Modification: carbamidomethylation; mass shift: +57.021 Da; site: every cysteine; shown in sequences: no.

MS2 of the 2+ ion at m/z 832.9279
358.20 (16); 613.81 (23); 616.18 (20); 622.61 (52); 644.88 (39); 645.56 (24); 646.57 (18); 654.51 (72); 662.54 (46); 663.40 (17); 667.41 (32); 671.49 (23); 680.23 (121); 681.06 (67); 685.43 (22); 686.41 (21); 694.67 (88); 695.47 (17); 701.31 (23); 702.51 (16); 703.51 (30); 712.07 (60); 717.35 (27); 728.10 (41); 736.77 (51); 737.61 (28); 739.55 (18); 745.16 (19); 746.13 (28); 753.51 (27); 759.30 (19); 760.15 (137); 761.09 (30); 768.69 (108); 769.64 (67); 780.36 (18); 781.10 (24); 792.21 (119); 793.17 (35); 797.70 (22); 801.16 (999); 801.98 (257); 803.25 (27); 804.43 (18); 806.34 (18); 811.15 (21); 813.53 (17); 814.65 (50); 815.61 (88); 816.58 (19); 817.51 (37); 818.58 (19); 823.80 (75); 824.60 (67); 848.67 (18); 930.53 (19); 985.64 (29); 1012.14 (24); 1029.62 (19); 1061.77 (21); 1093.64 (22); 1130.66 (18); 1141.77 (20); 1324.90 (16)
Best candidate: IEDLTYLHRMVM(+15.99)K
Confidence in the match: 55%
Alternative assignments: IEDLTYLHRM(+15.99)VMK (45%)
Too few site-determining ions to place the modification firmly.
From protein: UPF0435 protein YfkK (yfkK, O35019)
Residues: 38-50
Precursor neutral mass: 1663.841 Da
Matched peaks (top candidate): 680.23 is y5, 817.51 is y6 +H, 1093.64 is y8 +YL, 654.51 is y10++ +LT, 712.07 is y11++ +D, 985.64 is b8, 760.15 is b12++, 717.35 is b6-H2O, 681.06 is y5 13C, 818.58 is y6 13C

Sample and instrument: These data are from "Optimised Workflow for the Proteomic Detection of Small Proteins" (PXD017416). Biological source: Bacillus subtilis subsp. subtilis str. 168. It compares small protein enrichment on small-pore solid phase material, alternative proteases to trypsin (Lys-C, Arg-C, chymotrypsin) and a proteogenomic search database, and applies the protocol to cells grown under 14 conditions. The sample: strain: 168 trp+; material: cells (intracellular proteins); extract: Lys-C digest; method: LTQ Orbitrap Elite, CID. Protein digestion was performed with trypsin. Fragmentation type: CID. Fragment masses are of low resolution, good to about 0.5 m/z.